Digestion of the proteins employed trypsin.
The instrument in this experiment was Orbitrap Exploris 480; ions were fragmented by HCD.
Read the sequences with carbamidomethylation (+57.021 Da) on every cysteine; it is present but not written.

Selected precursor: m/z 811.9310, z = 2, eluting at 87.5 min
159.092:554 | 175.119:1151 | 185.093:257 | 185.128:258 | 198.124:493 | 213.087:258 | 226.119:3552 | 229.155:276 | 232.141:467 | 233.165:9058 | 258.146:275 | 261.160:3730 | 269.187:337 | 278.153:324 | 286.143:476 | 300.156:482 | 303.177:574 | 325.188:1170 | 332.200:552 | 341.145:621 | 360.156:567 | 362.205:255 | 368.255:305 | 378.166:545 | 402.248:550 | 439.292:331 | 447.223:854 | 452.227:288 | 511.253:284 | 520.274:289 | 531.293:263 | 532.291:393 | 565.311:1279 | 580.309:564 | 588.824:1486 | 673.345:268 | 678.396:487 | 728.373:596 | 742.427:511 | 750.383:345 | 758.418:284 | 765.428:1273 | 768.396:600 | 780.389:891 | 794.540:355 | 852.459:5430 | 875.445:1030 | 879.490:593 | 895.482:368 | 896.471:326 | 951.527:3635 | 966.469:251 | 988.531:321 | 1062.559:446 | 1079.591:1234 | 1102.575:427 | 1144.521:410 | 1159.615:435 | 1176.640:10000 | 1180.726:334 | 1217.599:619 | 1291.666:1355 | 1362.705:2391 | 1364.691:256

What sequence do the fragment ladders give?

For precursor m/z 811.9310 and charge 2+: neutral mass 1621.847 Da.

Series: y; read from: C-terminus; start: water plus a proton (19.018):
y1 175.119: +156.101 = R
y2 303.177: +128.058 = Q
y3 402.248: +99.071 = V
y4 565.311: +163.063 = Y
y5 678.396: +113.085 = L/I
y6 765.428: +87.032 = S
y7 852.459: +87.031 = S
y8 951.527: +99.068 = V
y9 1079.591: +128.064 = Q
y10 1176.640: +97.049 = P
y11 1291.666: +115.026 = D
y12 1362.705: +71.039 = A
Interval from the last y ion to the full peptide (MH+): 260.15 = possibly F + L/I (order not shown)

Reading from the N-terminal end, the b series starts at a proton (1.007):
b2 261.160: +260.153 = possibly F + L/I (order not shown)
b3 332.200: +71.040 = A
b4 447.223: +115.023 = D

Together the steps give <gap 260.153>ADPQVSSLYVQR, with each open stretch written as its mass. L is written for L/I.

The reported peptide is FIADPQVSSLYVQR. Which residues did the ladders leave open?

260.153 = FI (calculated 260.152)
Its calculated mass is 1621.846 Da, and the precursor gives 1621.847.

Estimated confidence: 0.99
Assigned peaks:
y1	175.119
y2	303.177
y3	402.248
y4	565.311
y5	678.396
y6	765.428
y7	852.459
y8	951.527
y9	1079.591
y10	1176.640
y10++	588.824
y11	1291.666
y12	1362.705
b2	261.160
b3	332.200
b4	447.223
y9-NH3	1062.559
y9-H2O++	531.293
y10-NH3	1159.615
y10-NH3++	580.309
y12-NH3++	673.345
a2	233.165
internal DP-CO	185.093
internal IA	185.128
internal PQ-CO	198.124
internal DP	213.087
internal PQ	226.119
internal IAD	300.156
internal PQV	325.188
internal DPQ	341.145
Probably co-isolated: YDKDNLFYIYNR (2+, m/z 812.39): y3 452.227, y5 728.373, y6 875.445, y7 988.531, y8 1102.575, y9 1217.599